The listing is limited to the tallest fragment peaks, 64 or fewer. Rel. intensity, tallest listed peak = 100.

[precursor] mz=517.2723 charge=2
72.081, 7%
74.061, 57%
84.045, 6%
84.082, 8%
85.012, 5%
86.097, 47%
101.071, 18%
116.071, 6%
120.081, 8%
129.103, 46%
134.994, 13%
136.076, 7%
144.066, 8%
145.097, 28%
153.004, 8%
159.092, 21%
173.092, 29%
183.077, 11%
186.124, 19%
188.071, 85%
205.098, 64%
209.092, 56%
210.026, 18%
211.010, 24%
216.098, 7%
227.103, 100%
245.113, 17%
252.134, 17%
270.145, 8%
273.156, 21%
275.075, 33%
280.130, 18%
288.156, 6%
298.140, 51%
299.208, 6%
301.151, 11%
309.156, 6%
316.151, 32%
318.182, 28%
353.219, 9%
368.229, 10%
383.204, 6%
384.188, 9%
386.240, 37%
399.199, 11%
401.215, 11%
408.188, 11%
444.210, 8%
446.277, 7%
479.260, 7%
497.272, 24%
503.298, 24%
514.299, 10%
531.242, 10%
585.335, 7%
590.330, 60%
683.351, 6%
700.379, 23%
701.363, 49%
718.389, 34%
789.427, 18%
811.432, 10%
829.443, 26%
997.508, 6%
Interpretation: (ac)-TTAQSGKLW (confidence 99%)
Modifications: acetylation on the N-terminus; Molecular formula: C46H72N12O15; Cleavages seen: 8 of 8; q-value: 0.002; Protein: Xaa-Pro dipeptidase (A0A4D5SUD6); Protein positions: 2-10; Observed mass: 1032.530 Da
Fragment assignments: imm. T at 74.06 | imm. Q-NH3 at 84.05 | imm. K-NH3 at 84.08 | imm. L/I at 86.10 | imm. Q at 101.07 | a1 at 116.07 | b1 at 144.07 | int TA-CO at 145.10 | imm. W at 159.09 | int TA at 173.09 | int GK at 186.12 | y1 at 205.10 | int QS at 216.10 | b2-H2O at 227.10 | b2 at 245.11 | int SGK at 273.16 | a3 at 288.16 | b3-H2O at 298.14 | int GKL at 299.21 | int TAQ at 301.15 | b3 at 316.15 | y2 at 318.18 | int SGKL at 386.24 | int QSGK at 401.22 | b4 at 444.21 | y3 at 446.28 | y4 at 503.30 | b5 at 531.24 | y5 at 590.33 | y6-H2O at 700.38 | y6-NH3 at 701.36 | y6 at 718.39 | y7 at 789.43 | b8-H2O at 811.43 | b8 at 829.44

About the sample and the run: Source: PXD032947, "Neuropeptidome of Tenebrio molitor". The biological source of the sample is Tenebrio molitor. Enzyme field: none; sample not digested. The spectra were recorded on Q Exactive.